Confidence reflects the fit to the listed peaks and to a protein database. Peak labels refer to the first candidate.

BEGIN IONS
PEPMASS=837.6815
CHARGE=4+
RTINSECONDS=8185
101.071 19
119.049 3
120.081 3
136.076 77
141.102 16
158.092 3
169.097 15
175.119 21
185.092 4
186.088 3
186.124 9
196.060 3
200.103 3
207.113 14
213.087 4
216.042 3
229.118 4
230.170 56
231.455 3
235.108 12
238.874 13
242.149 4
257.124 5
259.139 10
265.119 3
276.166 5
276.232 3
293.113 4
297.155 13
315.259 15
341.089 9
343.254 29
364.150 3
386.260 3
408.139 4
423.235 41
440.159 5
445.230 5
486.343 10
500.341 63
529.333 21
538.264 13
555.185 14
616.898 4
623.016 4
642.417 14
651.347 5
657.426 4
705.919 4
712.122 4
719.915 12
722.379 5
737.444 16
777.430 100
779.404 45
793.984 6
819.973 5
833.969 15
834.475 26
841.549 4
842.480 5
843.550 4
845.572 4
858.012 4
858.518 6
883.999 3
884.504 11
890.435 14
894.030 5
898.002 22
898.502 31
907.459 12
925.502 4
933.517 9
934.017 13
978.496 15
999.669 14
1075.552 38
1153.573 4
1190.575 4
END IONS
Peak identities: 101.071 Imm-Q, 120.081 Imm-F, 136.076 Imm-Y, 141.102 internal PA-CO, 158.092 y1-NH3, 169.097 internal PA, 175.119 y1, 185.092 internal DP-CO, 186.088 internal QG, 200.103 internal QA, 207.113 internal AY-CO, 213.087 internal DP, 216.042 Imm-Y(ph), 229.118 internal DL, 230.170 tag ion, 235.108 internal AY, 242.149 internal LQ, 257.124 internal AQG, 259.139 y2-NH3, 265.119 internal YE-CO, 276.166 y2, 293.113 internal YE, 297.155 internal PAQ, 315.259 a1, 341.089 internal PY[+79.9663], 343.254 b1, 364.150 internal AYE, 408.139 internal YED, 423.235 y3, 440.159 internal PY[+79.9663]V, 445.230 y8-H2O^2, 500.341 b4^2, 529.333 b2, 538.264 y4, 555.185 internal PY[+79.9663]VD, 642.417 b3, 651.347 y5, 657.426 internal WLK[+229.1629], 719.915 b7^2, 722.379 y6, 777.430 b8^2, 779.404 y7, 833.969 b9^2, 834.475 b9^2 iso1, 890.435 y8-NH3, 898.002 b10^2, 898.502 b10^2 iso1, 907.459 y8, 933.517 b11^2, 934.017 b11^2 iso1, 978.496 y9, 999.669 b4, 1075.552 y10, 1190.575 y11
Candidate: [+229.1629]-LWLK[+229.1629]PY[+79.9663]VDLQAYEDPAQGALDFTR
Probability correct: 0.99
Mods: a TMT 6/10/11-plex tag on the N-terminus, a TMT 6/10/11-plex tag on K4 and phosphorylation on Y6
Error: -2.3 ppm
Share of listed intensity explained: 87%
Backbone bonds with an ion: 20 of 23
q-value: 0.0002
Protein's organism: Homo sapiens
Order not shown by the fragments: P5-V7, Y12-E13

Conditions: Species sampled: Homo sapiens. Sample details: material: epithelial cells; health: HER2-positive breast cancer; extract: phosphotyrosine immunoprecipitation and IMAC phosphopeptide enrichment. Digestion protease: trypsin. Acquired on Q Exactive with HCD.